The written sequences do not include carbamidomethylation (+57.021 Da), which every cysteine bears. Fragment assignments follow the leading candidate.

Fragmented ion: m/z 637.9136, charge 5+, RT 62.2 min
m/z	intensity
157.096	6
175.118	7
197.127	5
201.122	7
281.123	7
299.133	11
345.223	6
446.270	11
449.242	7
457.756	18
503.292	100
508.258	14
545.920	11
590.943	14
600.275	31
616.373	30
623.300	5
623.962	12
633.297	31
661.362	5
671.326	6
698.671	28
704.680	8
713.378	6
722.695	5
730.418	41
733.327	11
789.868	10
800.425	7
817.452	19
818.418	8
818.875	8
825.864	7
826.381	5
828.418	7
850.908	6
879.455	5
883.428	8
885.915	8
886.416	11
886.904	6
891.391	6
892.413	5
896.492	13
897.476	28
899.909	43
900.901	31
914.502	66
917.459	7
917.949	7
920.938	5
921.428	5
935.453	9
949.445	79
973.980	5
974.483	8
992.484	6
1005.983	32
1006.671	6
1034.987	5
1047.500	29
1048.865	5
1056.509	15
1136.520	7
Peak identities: [(175.12, "y1 +R"), (345.22, "y3 +GL"), (446.27, "y4 +T"), (503.29, "y5 +G"), (616.37, "y6 +L"), (730.42, "y7 +N"), (817.45, "y8 +S"), (914.50, "y9 +P"), (457.76, "y9++"), (508.26, "b4"), (600.28, "b9++"), (733.33, "b11++ +EH"), (789.87, "b12++ +L"), (545.92, "b13+++ +G"), (899.91, "b14++ +Y"), (949.45, "b15++ +V"), (633.30, "b15+++"), (1005.98, "b16++ +L"), (1056.51, "b17++ +T"), (704.68, "b17+++"), (1136.52, "b18++ +C"), (800.43, "y8-NH3"), (896.49, "y9-H2O"), (897.48, "y9-NH3"), (449.24, "y9-NH3++"), (891.39, "b14-NH3++"), (1047.50, "b17-H2O++"), (281.12, "internal PSN-H2O"), (299.13, "internal PSN")]
Suggested sequence: K(+114.04)AGHPFM(+15.99)WNEHLGYVLTCPSNLGTGLR
Reliability: almost certain
Molecular formula: C141H213N41O40S2
Calculated mass: 3184.5335 Da
Mass error: -0.6 ppm
Matched intensity: 71%
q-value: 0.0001
Protein: Creatine kinase M-type (Ckm, P07310)
Position in protein: 266-292
Species: Mus musculus
Measured neutral mass: 3184.532 Da
Residues the ladder does not order: K1-H4, P5-N9, E10-H11, G25-L26

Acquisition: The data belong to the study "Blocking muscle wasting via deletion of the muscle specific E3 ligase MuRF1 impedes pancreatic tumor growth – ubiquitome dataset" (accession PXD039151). This sample is of Mus musculus origin. Sample conditions: material: tibialis anterior muscle (pooled); extract: diGly (K-ε-GG) ubiquitin remnant peptide enrichment. The enzyme used for digestion was trypsin. Instrument: Orbitrap Fusion Lumos; fragmentation: HCD.